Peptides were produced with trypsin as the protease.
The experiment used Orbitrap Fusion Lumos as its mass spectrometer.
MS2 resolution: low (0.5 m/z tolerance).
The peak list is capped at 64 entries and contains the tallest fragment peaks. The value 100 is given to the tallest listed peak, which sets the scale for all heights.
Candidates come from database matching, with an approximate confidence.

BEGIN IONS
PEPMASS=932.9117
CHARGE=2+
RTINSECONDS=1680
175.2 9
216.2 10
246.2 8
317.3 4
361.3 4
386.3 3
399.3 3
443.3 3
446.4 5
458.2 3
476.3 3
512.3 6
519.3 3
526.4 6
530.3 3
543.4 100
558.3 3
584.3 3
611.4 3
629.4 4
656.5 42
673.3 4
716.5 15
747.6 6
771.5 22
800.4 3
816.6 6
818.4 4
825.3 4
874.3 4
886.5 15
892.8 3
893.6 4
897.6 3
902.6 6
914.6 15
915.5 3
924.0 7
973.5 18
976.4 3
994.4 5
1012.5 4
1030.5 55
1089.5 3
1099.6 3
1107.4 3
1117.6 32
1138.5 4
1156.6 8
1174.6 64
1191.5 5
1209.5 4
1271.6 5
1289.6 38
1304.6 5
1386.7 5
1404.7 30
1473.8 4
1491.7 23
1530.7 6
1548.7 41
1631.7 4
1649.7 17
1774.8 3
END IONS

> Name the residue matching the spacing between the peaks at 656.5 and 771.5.
The distance between the peaks is 115.0, which fits the residue mass of aspartate (D), 115.0.

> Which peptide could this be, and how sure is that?
TNTGSDDGSGSDDIPSIAR, probability 0.99

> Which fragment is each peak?
175.2 is y1, 246.2 is y2, 446.4 is y4, 543.4 is y5, 656.5 is y6, 771.5 is y7, 886.5 is y8, 973.5 is y9, 1030.5 is y10, 1117.6 is y11, 1174.6 is y12, 1289.6 is y13, 1404.7 is y14, 1491.7 is y15, 1548.7 is y16, 1649.7 is y17, 825.3 is y17++, 216.2 is b2, 317.3 is b3, 1209.5 is b13, 526.4 is y5-NH3, 1012.5 is y10-H2O, 1099.6 is y11-H2O, 1156.6 is y12-H2O, 1271.6 is y13-H2O, 1386.7 is y14-H2O, 1473.8 is y15-H2O, 1530.7 is y16-H2O, 1631.7 is y17-H2O, 443.3 is b5-H2O, 558.3 is b6-H2O, 673.3 is b7-H2O, 818.4 is b9-NH3, 874.3 is b10-H2O, 1191.5 is b13-H2O, 1304.6 is b14-H2O, 924.0 is precursor-H2O++

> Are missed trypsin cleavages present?
Count: 0.